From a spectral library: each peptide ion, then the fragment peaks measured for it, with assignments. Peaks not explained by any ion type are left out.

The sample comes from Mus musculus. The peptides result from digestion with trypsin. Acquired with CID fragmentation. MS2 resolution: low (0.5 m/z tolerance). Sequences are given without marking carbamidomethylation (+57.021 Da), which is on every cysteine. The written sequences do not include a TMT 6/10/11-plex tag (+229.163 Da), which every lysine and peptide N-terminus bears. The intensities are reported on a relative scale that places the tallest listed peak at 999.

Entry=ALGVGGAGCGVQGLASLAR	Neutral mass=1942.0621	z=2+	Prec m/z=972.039
│ mass │ I(rel) │ label │
│ 301.2 │ 148 │ b1 │
│ 386.3 │ 53 │ a2 │
│ 414.2 │ 232 │ b2 │
│ 446.2 │ 78 │ y4 │
│ 471.2 │ 455 │ b3 │
│ 517.2 │ 106 │ y5 │
│ 542.2 │ 176 │ a4 │
│ 570.1 │ 462 │ b4 │
│ 571.0 │ 57 │ b4 13C │
│ 627.2 │ 214 │ b5 │
│ 684.2 │ 183 │ b6 │
│ 687.3 │ 268 │ y7 │
│ 727.2 │ 64 │ a7 │
│ 755.3 │ 309 │ b7 │
│ 756.2 │ 58 │ b7 13C │
│ 812.2 │ 124 │ b8 │
│ 815.2 │ 226 │ y8 │
│ 816.1 │ 53 │ y8 13C │
│ 821.6 │ 87 │ y18^2 │
│ 963.0 │ 650 │ precursor-H2O^2 │
│ 1029.2 │ 68 │ b10 │
│ 1128.4 │ 280 │ b11 │
│ 1129.5 │ 42 │ b11 13C │
│ 1131.1 │ 99 │ y11 │
│ 1188.4 │ 398 │ y12 │
│ 1189.6 │ 64 │ y12 13C │
│ 1256.4 │ 179 │ b12 │
│ 1257.3 │ 69 │ b12 13C │
│ 1259.6 │ 169 │ y13 │
│ 1313.3 │ 68 │ b13 │
│ 1316.4 │ 219 │ y14 │
│ 1317.3 │ 92 │ y14 13C │
│ 1373.5 │ 999 │ y15 │
│ 1374.7 │ 199 │ y15 13C │
│ 1426.6 │ 187 │ b14 │
│ 1472.5 │ 157 │ y16 │
│ 1473.5 │ 87 │ y16 13C │
│ 1497.5 │ 157 │ b15 │
│ 1498.6 │ 47 │ b15 13C │
│ 1529.5 │ 494 │ y17 │
│ 1530.5 │ 209 │ y17 13C │
│ 1584.7 │ 65 │ b16 │
│ 1642.6 │ 354 │ y18 │
│ 1643.6 │ 135 │ y18 13C │
│ 1697.6 │ 79 │ b17 │
│ 1768.6 │ 165 │ b18 │
│ 1769.5 │ 74 │ b18 13C │
$$$$
Conf.: 0.99

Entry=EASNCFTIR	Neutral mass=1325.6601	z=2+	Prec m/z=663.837
│ mass │ I(rel) │ label │
│ 359.1 │ 184 │ b1 │
│ 430.1 │ 104 │ b2 │
│ 516.9 │ 81 │ b3 │
│ 631.1 │ 132 │ b4 │
│ 654.9 │ 999 │ precursor-H2O^2 │
│ 791.0 │ 112 │ b5 │
│ 938.2 │ 129 │ b6 │
│ 968.1 │ 292 │ y8 │
│ 969.1 │ 56 │ y8 13C │
│ 1039.2 │ 235 │ b7 │
│ 1134.4 │ 57 │ b8-H2O │
$$$$
Conf.: 0.99

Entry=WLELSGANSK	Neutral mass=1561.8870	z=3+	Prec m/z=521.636
│ mass │ I(rel) │ label │
│ 289.1 │ 25 │ y3^2 │
│ 353.2 │ 20 │ y5^2 │
│ 376.2 │ 70 │ y1 │
│ 377.1 │ 13 │ y1 13C │
│ 449.3 │ 69 │ b6-H2O^2 │
│ 458.2 │ 51 │ b6^2 │
│ 463.2 │ 70 │ y2 │
│ 493.7 │ 197 │ b7^2 │
│ 515.7 │ 999 │ precursor-H2O^3 │
│ 550.8 │ 40 │ b8^2 │
│ 560.2 │ 30 │ y3-NH3 │
│ 577.2 │ 62 │ y3 │
│ 594.3 │ 140 │ b9^2 │
│ 771.2 │ 22 │ b4 │
│ 858.2 │ 26 │ b5 │
│ 915.4 │ 22 │ b6 │
│ 986.4 │ 25 │ b7 │
$$$$
Conf.: 0.99

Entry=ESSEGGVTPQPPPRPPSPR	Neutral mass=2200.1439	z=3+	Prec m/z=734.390
│ mass │ I(rel) │ label │
│ 492.2 │ 355 │ y9-NH3^2 or y9-H2O^2 │
│ 500.8 │ 892 │ y9^2 │
│ 553.2 │ 610 │ y5 │
│ 554.3 │ 138 │ y5 13C │
│ 613.4 │ 784 │ y11^2 │
│ 649.8 │ 150 │ b11^2 │
│ 662.2 │ 440 │ b4 │
│ 663.8 │ 189 │ y12^2 │
│ 728.4 │ 942 │ precursor-H2O^3 │
│ 770.4 │ 786 │ y15^2 │
│ 776.2 │ 317 │ b6 │
│ 824.8 │ 405 │ b14^2 │
│ 875.3 │ 512 │ b7 │
│ 886.4 │ 217 │ y8-NH3 │
│ 903.3 │ 180 │ y8 │
│ 922.1 │ 999 │ y18^2 or b16^2 │
│ 958.3 │ 156 │ b8-H2O │
│ 976.3 │ 927 │ b8 │
│ 1000.4 │ 454 │ y9 │
│ 1001.4 │ 184 │ y9 13C │
│ 1201.5 │ 441 │ b10 │
$$$$
Conf.: 0.99

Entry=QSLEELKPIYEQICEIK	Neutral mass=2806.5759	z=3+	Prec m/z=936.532
│ mass │ I(rel) │ label │
│ 376.2 │ 123 │ y1 │
│ 489.1 │ 115 │ y2 │
│ 618.2 │ 70 │ y3 │
│ 644.0 │ 999 │ b7^2 │
│ 687.1 │ 91 │ b4 │
│ 688.3 │ 41 │ b4 13C │
│ 748.8 │ 220 │ b9^2 │
│ 761.4 │ 90 │ y10^2 │
│ 778.2 │ 247 │ y4 │
│ 779.1 │ 150 │ y4 13C │
│ 816.3 │ 205 │ b5 │
│ 817.2 │ 52 │ b5 13C │
│ 830.6 │ 233 │ b10^2 │
│ 891.1 │ 110 │ y5 │
│ 895.1 │ 495 │ b11^2 │
│ 929.3 │ 72 │ b6 │
│ 930.5 │ 211 │ precursor-H2O^3 │
│ 959.1 │ 420 │ b12^2 │
│ 996.5 │ 118 │ y12^2 │
│ 1001.5 │ 64 │ y6-H2O │
│ 1019.2 │ 139 │ y6 │
│ 1020.3 │ 43 │ y6 13C │
│ 1061.2 │ 107 │ y13^2 │
│ 1095.8 │ 74 │ b14^2 │
│ 1125.6 │ 56 │ y14^2 │
│ 1148.3 │ 98 │ y7 │
│ 1149.2 │ 59 │ y7 13C │
│ 1160.2 │ 249 │ b15^2 │
│ 1182.5 │ 46 │ y15^2 │
│ 1225.7 │ 177 │ y16^2 │
│ 1286.6 │ 120 │ b7 │
│ 1311.5 │ 74 │ y8 │
│ 1521.5 │ 237 │ y10 │
│ 1522.5 │ 210 │ y10 13C │
$$$$
Conf.: 0.99